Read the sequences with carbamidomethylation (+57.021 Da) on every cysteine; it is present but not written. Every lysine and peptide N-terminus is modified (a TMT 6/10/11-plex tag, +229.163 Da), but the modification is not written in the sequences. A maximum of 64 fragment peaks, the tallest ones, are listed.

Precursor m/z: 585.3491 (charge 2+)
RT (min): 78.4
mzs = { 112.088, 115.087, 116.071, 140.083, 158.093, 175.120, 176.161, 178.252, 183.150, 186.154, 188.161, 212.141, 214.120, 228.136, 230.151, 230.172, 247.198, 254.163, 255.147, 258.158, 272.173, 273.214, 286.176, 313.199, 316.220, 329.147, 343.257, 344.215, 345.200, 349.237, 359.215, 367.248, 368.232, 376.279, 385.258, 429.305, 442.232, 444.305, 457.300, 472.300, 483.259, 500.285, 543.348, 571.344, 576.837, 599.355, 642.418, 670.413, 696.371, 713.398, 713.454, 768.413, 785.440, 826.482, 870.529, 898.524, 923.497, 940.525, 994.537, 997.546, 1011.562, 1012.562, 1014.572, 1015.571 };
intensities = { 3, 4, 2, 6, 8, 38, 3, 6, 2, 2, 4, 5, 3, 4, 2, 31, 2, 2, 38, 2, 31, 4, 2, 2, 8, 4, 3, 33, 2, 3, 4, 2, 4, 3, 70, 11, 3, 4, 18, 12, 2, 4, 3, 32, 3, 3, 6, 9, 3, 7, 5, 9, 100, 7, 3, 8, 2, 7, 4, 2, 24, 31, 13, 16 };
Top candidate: NINVDIPR
Match confidence: 0.99
Alternatives: nothing close
Molecular formula: C48[13C]4H89N14[15N]O15
Calculated monoisotopic mass: 1168.6767 Da
Bonds covered: 7 of 7
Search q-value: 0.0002
Protein: UvrABC system protein A (uvrA, B8FYX7)
Organism: Desulfitobacterium hafniense
Neutral mass: 1168.684 Da
Order not fixed by the main ion series: none
Explained peaks:
ion	m/z
imm. R-NH3	112.088
y1-NH3	158.093
y1	175.120
int. NV	214.120
int. IN	228.136
whole tag	230.172
y2-H2O	254.163
y2-NH3	255.147
y2	272.173
a1	316.220
int. NVD	329.147
b1	344.215
y3-H2O	367.248
y3-NH3	368.232
y3	385.258
a2	429.305
int. INVD	442.232
b2	457.300
y4-NH3	483.259
y4	500.285
a3	543.348
b3	571.344
prec-NH3^2	576.837
y5	599.355
a4	642.418
b4	670.413
y6-NH3	696.371
y6	713.398
b5-NH3	768.413
b5	785.440
y7	826.482
a6	870.529
b6	898.524

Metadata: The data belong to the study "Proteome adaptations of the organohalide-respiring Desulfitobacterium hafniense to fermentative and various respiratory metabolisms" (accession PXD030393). Material from Desulfitobacterium hafniense DCB-2 was analysed. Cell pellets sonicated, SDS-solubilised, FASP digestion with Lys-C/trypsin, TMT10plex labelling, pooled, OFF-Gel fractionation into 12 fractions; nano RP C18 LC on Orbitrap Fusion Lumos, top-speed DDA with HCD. Sample conditions: strain: DCB-2; material: cells; extract: OFF-Gel peptide fraction; fraction: 07. Proteins were subjected to digestion with trypsin. Fragmentation: HCD; instrument: Orbitrap Fusion Lumos.